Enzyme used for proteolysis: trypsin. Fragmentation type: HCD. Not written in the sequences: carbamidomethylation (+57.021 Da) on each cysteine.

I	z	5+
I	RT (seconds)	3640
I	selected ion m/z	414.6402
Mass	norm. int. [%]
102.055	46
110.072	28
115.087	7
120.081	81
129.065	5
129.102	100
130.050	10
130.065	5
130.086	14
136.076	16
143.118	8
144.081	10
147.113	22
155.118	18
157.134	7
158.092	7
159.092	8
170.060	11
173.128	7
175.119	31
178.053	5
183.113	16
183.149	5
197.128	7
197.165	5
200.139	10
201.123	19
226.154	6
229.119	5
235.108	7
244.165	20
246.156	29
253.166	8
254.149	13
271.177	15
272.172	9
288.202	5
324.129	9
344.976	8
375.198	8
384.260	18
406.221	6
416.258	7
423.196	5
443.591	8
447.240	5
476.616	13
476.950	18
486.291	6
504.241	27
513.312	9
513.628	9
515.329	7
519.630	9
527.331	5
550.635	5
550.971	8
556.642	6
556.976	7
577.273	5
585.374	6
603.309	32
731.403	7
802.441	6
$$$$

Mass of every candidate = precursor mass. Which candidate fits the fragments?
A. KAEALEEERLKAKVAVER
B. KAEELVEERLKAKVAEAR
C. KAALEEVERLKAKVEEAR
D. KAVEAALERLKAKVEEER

Candidate C. Count of matched b and y ions: 6 for A, 4 for B, 13 for C and 2 for D.

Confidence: secure, 99%
Marked peaks: y1 175.119 | y2 246.156 | y3 375.198 | y4 504.241 | y5 603.309 | y6 731.403 | y7 802.441 | y11^3 443.591 | y12^3 476.616 | y13^3 519.630 | b2 200.139 | b3 271.177 | b4 384.260 | y1-NH3 158.092 | b2-NH3 183.113 | b3-H2O 253.166 | b3-NH3 254.149 | internal ERLK 527.331 | immonium E 102.055 | y12^3+i 476.950